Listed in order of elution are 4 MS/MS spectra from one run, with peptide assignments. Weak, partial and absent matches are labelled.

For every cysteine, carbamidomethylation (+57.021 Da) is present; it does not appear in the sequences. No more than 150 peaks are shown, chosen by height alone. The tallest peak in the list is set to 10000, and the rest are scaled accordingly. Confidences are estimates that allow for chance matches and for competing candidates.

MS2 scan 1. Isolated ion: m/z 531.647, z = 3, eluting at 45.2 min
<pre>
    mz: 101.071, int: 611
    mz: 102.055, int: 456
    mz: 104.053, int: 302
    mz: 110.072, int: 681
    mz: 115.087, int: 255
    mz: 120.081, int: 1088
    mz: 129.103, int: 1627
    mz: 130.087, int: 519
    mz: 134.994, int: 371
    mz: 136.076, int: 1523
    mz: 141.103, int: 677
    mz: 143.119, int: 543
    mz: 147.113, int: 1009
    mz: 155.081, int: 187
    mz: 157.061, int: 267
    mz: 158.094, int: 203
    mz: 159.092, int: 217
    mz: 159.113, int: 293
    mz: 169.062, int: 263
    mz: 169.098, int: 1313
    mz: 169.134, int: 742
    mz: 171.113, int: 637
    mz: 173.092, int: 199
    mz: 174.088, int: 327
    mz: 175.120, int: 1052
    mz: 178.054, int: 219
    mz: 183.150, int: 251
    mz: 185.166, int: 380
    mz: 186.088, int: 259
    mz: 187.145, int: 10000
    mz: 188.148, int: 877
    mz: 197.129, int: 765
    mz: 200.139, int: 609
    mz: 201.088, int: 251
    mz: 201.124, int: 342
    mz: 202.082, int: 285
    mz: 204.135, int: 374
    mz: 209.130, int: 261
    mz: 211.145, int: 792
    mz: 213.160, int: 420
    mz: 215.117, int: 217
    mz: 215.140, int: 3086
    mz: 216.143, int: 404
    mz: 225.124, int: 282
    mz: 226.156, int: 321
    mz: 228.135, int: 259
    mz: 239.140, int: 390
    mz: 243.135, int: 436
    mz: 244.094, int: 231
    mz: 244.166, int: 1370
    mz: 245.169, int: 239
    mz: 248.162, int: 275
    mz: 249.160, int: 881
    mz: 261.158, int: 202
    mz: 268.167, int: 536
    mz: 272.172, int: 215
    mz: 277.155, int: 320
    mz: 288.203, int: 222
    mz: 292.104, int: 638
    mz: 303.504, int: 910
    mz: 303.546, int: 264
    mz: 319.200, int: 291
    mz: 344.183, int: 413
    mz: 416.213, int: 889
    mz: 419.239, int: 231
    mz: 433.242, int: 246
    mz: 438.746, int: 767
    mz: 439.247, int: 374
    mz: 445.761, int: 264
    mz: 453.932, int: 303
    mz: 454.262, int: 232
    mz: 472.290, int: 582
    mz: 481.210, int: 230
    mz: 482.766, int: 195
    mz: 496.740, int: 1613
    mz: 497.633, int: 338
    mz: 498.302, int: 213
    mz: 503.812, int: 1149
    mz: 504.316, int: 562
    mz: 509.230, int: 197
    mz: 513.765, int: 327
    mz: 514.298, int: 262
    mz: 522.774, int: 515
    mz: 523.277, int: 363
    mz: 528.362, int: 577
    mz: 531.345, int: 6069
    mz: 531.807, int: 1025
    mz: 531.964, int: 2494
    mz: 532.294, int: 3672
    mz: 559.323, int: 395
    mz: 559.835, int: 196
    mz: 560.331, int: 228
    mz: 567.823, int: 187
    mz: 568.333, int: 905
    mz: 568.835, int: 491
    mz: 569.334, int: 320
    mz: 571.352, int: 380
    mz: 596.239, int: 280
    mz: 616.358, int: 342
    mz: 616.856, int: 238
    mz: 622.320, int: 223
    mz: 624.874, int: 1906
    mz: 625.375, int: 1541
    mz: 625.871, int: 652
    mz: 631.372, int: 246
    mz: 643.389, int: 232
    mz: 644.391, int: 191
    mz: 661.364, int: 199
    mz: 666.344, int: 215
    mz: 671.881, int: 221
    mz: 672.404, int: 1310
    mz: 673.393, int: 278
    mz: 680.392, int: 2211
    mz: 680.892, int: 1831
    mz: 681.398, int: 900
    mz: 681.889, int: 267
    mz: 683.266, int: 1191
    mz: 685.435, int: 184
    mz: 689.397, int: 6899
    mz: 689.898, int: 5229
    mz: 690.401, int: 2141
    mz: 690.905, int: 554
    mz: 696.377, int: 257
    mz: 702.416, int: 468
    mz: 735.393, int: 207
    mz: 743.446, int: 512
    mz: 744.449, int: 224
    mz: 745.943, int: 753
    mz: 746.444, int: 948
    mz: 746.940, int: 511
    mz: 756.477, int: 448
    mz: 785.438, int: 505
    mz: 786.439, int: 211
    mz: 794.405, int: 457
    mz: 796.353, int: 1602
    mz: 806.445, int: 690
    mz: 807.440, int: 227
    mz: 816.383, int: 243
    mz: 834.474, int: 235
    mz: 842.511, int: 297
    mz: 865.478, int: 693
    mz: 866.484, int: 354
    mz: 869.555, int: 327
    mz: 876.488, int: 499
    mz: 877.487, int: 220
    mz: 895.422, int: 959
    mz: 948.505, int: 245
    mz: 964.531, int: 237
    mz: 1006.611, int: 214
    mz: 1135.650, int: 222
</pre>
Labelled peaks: imm. E 102.055 | imm. H 110.072 | y1-H2O 129.103 | y1-NH3 130.087 | y1 147.113 | a2 187.145 | a2 iso1 188.148 | b2-H2O 197.129 | b2 215.140 | b2 iso1 216.143 | internal LE-H2O 225.124 | y2-H2O 226.156 | internal LE 243.135 | y2 244.166 | y2 iso1 245.169 | b3 344.183 | y12^3+ 497.633 | internal LLDR 498.302 | y8^2+ 503.812 | y8^2+ iso1 504.316 | y4 528.362 | y9-H2O^2+ 559.323 | y9^2+ 568.333 | y9^2+ iso1 568.835 | y9^2+ iso2 569.334 | y10-NH3^2+ 616.358 | y10-NH3^2+ iso1 616.856 | y10^2+ 624.874 | y10^2+ iso1 625.375 | y10^2+ iso2 625.871 | y5 643.389 | y5 iso1 644.391 | y11-H2O^2+ 680.392 | y11-H2O^2+ iso1 680.892 | y11-H2O^2+ iso2 681.398 | y11^2+ 689.397 | y11^2+ iso1 689.898 | y11^2+ iso2 690.401 | y11^2+ iso3 690.905 | y12^2+ 745.943 | y12^2+ iso1 746.444 | y12^2+ iso2 746.940 | y6 756.477 | y7 869.555 | y8 1006.611 | y9 1135.650
Shortlist:
1. TLEIEHLLDRKPK with an M+1 precursor (prob. 0.99)
Explained intensity: 49%
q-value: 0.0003
Precursor neutral mass: 1591.919 Da (M+1 peak)

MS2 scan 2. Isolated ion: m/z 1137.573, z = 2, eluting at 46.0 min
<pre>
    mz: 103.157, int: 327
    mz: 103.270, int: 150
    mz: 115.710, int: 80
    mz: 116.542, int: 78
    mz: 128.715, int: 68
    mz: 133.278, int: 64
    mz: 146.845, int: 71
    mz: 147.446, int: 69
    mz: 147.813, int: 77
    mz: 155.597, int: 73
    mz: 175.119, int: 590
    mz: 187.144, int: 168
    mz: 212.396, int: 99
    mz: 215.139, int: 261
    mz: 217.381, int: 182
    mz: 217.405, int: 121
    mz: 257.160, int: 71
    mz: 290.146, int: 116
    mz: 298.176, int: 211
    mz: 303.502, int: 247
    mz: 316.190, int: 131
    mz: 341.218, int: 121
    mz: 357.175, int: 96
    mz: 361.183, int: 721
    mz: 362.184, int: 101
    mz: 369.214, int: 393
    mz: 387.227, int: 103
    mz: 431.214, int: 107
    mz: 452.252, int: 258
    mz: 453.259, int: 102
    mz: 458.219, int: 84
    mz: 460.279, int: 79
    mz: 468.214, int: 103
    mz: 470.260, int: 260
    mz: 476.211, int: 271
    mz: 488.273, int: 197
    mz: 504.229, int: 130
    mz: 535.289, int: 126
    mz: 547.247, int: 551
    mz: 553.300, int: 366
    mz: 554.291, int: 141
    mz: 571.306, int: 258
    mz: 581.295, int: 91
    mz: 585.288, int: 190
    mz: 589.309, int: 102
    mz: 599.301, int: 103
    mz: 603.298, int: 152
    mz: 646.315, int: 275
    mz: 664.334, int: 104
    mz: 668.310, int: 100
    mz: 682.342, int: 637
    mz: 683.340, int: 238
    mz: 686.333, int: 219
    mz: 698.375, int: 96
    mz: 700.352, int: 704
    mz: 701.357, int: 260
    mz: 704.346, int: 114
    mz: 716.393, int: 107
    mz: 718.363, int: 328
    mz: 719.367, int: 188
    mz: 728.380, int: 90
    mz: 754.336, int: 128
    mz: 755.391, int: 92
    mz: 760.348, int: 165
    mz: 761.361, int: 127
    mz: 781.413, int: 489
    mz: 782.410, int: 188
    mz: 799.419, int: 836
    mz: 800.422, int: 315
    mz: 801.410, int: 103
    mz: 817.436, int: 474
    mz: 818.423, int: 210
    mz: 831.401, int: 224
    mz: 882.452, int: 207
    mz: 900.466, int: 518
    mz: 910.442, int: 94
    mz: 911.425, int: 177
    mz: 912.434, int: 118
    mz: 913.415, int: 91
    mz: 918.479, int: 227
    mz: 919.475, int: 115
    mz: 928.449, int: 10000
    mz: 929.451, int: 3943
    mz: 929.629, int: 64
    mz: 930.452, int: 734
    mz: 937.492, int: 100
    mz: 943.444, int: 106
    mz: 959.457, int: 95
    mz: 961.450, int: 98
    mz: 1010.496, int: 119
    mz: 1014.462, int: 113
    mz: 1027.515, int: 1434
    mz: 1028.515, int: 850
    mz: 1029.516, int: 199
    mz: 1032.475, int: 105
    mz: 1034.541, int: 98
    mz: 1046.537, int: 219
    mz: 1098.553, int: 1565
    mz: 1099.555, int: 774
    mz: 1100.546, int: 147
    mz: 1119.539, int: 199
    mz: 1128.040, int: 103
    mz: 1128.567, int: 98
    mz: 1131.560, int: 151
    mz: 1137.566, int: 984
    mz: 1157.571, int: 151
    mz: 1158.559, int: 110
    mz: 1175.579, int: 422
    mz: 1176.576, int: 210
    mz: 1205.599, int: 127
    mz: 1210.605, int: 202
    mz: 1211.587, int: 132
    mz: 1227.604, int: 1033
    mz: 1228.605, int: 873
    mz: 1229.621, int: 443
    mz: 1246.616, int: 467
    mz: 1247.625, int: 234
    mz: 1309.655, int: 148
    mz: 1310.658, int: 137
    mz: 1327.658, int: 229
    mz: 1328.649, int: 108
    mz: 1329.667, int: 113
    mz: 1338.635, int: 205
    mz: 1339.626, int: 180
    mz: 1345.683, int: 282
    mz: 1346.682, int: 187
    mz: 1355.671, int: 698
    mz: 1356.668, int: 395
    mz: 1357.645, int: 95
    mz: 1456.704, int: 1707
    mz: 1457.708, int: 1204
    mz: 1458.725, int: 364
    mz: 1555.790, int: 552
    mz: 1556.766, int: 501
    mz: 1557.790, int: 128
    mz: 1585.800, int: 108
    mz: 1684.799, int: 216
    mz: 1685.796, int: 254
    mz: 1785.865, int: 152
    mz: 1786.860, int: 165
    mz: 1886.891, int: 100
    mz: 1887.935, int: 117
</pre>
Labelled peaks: y1 175.119 | a2 187.144 | b2 215.139 | y2 290.146 | b3-H2O 298.176 | b3 316.190 | internal VADA 357.175 | y3 361.183 | y3 iso1 362.184 | b4-H2O 369.214 | b4 387.227 | internal TTEV 431.214 | a5 460.279 | b5-H2O 470.260 | y4 476.211 | b5 488.273 | y5 547.247 | b6-H2O 571.306 | y6 646.315 | b7-H2O 700.352 | b7-H2O iso1 701.357 | b7 718.363 | b7 iso1 719.367 | b8-H2O 799.419 | b8-H2O iso1 800.422 | b8 817.436 | y8 831.401 | b9-H2O 900.466 | y9-H2O 910.442 | y9-NH3 911.425 | y9-NH3 iso1 912.434 | b9 918.479 | b9 iso1 919.475 | y9 928.449 | y9 iso1 929.451 | y9 iso2 930.452 | y10-NH3 1010.496 | y10 1027.515 | y10 iso1 1028.515 | y10 iso2 1029.516 | b10 1046.537 | y11 1098.553 | y11 iso1 1099.555 | b11-H2O 1157.571 | b11-NH3 1158.559 | b11 1175.579 | b11 iso1 1176.576 | y12 1227.604 | y12 iso1 1228.605 | b12 1246.616 | b12 iso1 1247.625 | y13-NH3 1338.635 | b13 1345.683 | b13 iso1 1346.682 | y14 1456.704 | y14 iso1 1457.708 | y16 1684.799 | y16 iso1 1685.796 | y17 1785.865 | y17 iso1 1786.860
Shortlist:
1. TLTATTEVTQEAVPANVADADR with an M+1 precursor (prob. 0.99)
Explained intensity: 72%
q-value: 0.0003
Precursor neutral mass: 2273.131 Da (M+1 peak)

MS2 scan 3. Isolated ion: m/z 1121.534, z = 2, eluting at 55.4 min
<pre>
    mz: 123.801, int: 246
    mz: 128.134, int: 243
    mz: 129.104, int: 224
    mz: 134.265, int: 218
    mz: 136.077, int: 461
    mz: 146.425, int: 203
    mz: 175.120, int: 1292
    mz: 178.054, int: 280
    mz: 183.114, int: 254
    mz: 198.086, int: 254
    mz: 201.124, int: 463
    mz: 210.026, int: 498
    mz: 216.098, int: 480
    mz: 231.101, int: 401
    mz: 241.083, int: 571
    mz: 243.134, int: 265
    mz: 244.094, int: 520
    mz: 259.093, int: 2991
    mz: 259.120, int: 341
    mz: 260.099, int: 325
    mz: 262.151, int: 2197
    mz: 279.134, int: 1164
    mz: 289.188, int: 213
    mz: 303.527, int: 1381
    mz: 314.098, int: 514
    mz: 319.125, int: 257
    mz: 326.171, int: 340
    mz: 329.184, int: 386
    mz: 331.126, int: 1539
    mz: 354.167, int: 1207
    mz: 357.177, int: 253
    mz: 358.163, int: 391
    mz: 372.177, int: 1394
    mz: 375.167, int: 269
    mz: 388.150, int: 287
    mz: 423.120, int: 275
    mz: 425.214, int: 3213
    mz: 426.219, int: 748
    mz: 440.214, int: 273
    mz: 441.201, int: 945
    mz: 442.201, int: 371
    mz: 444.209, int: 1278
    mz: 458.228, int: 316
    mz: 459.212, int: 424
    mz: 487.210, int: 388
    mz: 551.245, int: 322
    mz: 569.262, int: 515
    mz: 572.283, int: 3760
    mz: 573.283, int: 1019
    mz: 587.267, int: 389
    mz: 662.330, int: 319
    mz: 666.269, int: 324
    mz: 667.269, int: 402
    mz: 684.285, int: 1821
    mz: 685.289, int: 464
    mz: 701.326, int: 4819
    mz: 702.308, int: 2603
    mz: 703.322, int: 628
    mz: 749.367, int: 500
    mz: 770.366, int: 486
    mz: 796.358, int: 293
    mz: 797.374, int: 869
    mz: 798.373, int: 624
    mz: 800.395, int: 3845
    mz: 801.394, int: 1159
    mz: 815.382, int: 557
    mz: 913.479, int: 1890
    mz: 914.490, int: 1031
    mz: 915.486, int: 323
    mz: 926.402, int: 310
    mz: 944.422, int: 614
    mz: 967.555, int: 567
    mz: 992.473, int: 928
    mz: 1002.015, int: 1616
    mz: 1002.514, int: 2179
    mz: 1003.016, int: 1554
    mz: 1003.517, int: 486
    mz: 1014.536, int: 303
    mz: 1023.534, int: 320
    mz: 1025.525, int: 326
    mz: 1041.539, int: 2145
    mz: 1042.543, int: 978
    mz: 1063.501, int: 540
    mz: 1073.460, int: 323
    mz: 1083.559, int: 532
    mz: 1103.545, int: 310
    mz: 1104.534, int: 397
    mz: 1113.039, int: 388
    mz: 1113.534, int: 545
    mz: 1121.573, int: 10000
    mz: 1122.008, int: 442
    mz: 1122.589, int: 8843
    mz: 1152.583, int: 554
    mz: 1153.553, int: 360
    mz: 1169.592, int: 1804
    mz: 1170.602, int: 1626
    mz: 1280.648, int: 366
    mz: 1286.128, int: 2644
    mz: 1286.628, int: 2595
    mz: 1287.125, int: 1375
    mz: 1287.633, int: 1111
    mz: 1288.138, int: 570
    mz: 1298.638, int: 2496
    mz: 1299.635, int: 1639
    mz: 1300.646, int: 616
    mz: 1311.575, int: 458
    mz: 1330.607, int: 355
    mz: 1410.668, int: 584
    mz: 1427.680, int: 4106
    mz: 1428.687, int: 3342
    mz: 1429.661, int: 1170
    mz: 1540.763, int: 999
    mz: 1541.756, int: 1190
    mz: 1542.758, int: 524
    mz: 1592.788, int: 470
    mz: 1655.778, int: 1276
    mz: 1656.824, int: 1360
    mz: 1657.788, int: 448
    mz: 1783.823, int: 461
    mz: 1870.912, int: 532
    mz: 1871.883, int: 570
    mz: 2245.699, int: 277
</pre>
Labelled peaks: nothing assigned
Shortlist: no peptide assigned
Precursor neutral mass: 2241.053 Da

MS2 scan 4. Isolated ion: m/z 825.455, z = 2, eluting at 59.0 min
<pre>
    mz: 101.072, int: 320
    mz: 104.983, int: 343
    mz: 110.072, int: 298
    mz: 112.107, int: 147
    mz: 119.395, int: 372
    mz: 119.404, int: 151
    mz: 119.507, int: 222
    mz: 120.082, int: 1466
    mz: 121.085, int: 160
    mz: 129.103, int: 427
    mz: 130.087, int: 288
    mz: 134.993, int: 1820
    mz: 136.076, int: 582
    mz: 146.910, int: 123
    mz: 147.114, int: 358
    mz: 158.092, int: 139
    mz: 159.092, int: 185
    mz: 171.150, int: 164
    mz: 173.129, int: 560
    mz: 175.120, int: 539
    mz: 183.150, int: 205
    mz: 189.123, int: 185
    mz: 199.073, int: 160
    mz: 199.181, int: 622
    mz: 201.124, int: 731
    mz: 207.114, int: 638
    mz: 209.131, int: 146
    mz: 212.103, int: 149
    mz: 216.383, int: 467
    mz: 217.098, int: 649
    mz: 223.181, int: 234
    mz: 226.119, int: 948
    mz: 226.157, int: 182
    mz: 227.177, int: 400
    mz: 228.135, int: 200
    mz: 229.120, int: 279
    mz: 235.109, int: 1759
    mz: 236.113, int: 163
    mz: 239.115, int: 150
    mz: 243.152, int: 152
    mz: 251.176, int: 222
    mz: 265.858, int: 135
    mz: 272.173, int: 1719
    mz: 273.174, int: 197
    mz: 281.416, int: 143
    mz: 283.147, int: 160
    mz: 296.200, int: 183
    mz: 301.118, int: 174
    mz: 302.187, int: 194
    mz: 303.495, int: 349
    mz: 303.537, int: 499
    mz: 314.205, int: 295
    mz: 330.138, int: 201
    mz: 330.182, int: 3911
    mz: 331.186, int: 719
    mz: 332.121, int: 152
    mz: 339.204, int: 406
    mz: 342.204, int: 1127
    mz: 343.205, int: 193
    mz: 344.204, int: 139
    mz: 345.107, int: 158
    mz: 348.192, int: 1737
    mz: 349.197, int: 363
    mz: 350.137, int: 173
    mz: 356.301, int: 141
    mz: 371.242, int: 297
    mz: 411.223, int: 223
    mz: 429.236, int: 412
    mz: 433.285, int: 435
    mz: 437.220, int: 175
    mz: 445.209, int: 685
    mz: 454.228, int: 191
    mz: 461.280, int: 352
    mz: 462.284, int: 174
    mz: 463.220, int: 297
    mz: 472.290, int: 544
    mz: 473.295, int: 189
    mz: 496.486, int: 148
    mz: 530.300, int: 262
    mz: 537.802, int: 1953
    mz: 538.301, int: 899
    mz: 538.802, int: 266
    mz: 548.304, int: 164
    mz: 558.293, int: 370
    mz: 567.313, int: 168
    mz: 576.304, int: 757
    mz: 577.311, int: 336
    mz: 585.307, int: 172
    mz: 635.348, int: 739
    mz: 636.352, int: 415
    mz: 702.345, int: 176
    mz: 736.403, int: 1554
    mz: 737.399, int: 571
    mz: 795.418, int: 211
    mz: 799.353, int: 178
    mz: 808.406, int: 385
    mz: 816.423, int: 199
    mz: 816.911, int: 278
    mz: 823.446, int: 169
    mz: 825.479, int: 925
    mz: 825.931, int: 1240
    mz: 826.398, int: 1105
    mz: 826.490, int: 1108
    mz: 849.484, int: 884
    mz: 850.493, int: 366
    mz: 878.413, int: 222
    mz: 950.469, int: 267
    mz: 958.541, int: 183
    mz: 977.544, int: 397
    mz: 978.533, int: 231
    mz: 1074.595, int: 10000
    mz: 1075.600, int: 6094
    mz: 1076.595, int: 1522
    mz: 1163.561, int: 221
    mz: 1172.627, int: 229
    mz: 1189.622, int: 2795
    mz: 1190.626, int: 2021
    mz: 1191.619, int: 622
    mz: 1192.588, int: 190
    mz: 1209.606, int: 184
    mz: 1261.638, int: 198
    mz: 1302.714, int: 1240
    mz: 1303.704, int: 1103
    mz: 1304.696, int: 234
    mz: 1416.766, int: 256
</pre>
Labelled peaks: nothing assigned
Shortlist: no peptide assigned
Precursor neutral mass: 1648.895 Da

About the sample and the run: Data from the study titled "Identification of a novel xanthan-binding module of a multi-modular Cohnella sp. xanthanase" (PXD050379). Source species: Cohnella sp. The sample: strain: 56 VKM B-36720; genome: JAZDQE000000000; material: culture supernatant (secretome); extract: in-gel tryptic digest. Digestion protease: trypsin. The instrument was Q Exactive HF, and the fragmentation method was HCD.